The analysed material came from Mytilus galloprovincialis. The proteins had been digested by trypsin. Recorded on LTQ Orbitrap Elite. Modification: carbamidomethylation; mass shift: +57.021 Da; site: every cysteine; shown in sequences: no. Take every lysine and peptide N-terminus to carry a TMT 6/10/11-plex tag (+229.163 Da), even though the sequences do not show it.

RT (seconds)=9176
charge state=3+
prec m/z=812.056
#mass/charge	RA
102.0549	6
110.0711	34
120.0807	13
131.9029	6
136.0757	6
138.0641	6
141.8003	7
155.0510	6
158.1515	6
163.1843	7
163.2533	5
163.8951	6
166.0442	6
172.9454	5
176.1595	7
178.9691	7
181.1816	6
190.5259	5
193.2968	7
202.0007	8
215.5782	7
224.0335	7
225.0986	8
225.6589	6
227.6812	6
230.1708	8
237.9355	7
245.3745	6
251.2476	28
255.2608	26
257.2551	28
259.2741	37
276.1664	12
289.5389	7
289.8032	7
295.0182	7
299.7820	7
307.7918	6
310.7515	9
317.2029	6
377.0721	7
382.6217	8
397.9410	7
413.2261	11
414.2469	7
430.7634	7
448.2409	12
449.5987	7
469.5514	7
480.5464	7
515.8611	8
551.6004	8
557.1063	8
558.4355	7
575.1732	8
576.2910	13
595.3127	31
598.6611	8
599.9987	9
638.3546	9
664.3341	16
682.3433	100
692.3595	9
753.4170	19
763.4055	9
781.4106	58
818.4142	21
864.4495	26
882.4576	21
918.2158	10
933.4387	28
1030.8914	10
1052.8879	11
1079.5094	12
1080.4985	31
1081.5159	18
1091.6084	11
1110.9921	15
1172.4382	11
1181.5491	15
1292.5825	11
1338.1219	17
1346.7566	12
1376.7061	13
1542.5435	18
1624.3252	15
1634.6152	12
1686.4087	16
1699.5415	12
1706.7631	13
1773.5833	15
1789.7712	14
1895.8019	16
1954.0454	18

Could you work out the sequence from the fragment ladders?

From precursor m/z 812.056 and charge 3+, the neutral mass comes to 2433.146 Da.

y-ion ladder, read starting at the C-terminus, from H2O plus a proton (19.018):
y2 276.1664: +257.1486 = a gap that fits R + T (order open)
y3 413.2261: +137.0597 = H
y4 576.2910: +163.0649 = Y
y6 818.4142: +242.1232 = a gap that fits E + L/I (order open)
y7 933.4387: +115.0245 = D
y8 1080.4985: +147.0598 = F
y9 1181.5491: +101.0506 = T
Last y ion to whole peptide (MH+): 1252.60 = an open gap

b series, reading in from the N-terminus, initial value a proton (1.007):
b1 317.2029: +316.1956 = S with the terminal +229.16
b2 448.2409: +131.0380 = M
b3 595.3127: +147.0718 = F
b4 682.3433: +87.0306 = S
b5 781.4106: +99.0673 = V
b6 882.4576: +101.0470 = T

Given the precursor mass, the b ion at 882.4576 and the y ion at 1181.5491 break bonds that are 371.15 apart: an open gap

Together the steps give SMFSVT(371.15 Da)TFD(242.1232 Da)YH(257.1486 Da), with each open stretch written as its mass.

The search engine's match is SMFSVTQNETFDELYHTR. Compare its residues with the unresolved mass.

The gap of 371.15 is QNE, calculated 371.144.
The gap of 242.1232 is EL, calculated 242.127.
The gap of 257.1486 is TR, calculated 257.149.
Whole peptide: calculated 2433.147 Da, measured 2433.146.

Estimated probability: 0.99
Annotation: 102.0549 is immonium E, 110.0711 is immonium H, 120.0807 is immonium F, 136.0757 is immonium Y, 230.1708 is cleaved tag, 276.1664 is y2, 317.2029 is b1, 413.2261 is y3, 448.2409 is b2, 576.2910 is y4, 595.3127 is b3, 664.3341 is b4-H2O, 682.3433 is b4, 753.4170 is a5, 763.4055 is b5-H2O, 781.4106 is b5, 818.4142 is y6, 864.4495 is b6-H2O, 882.4576 is b6, 933.4387 is y7, 1080.4985 is y8, 1181.5491 is y9, 1292.5825 is y10-H2O